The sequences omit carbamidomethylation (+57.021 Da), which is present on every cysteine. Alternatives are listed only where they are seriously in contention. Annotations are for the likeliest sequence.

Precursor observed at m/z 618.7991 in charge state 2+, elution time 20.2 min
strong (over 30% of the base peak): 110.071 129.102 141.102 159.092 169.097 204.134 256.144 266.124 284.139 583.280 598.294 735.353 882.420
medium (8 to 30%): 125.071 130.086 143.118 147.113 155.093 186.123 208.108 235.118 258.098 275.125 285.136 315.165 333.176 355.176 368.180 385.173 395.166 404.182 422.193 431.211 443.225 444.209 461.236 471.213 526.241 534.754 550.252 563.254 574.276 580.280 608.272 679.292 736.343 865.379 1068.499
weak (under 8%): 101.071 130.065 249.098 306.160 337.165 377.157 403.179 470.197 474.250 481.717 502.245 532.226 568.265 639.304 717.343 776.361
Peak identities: 147.113 is y1, 204.134 is y2, 333.176 is y3, 461.236 is y4, 598.294 is y5, 735.353 is y6, 368.180 is y6++, 882.420 is y7, 1068.499 is y8, 534.754 is y8++, 583.280 is y9++, 169.097 is b2, 355.176 is b3, 502.245 is b4, 639.304 is b5, 776.361 is b6, 129.102 is y1-H2O, 130.086 is y1-NH3, 186.123 is y2-H2O, 315.165 is y3-H2O, 443.225 is y4-H2O, 444.209 is y4-NH3, 580.280 is y5-H2O, 717.343 is y6-H2O, 526.241 is y8-NH3++, 574.276 is y9-H2O++, 337.165 is b3-H2O, 141.102 is a2, 474.250 is a4, 256.144 is PW-CO internal, 266.124 is HQ internal, 275.125 is HH internal, 284.139 is PW internal, 285.136 is FH internal, 377.157 is HQE-H2O internal, 395.166 is HQE internal, 422.193 is FHH internal, 431.211 is PWF internal, 471.213 is WFH internal, 532.226 is HHQE internal, 550.252 is FHHQ internal, 568.265 is PWFH internal, 608.272 is WFHH internal, 101.071 is imm(Q), 110.071 is imm(H), 159.092 is imm(W)
Proposed sequence: APWFHHQEGK, probability 99%
Monoisotopic mass: 1235.5836 Da
Mass error: +0.0 ppm
Explained intensity: 87%
Bonds covered: 9 of 9
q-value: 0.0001
Protein match: Glycerophosphodiester phosphodiesterase, periplasmic (glpQ, P09394)
Organism: Escherichia coli
Residues whose order the peaks leave open: none

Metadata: The sample was taken from Escherichia coli. The peptides result from digestion with trypsin. The fragmentation method was HCD, and the measurements were made on Q Exactive.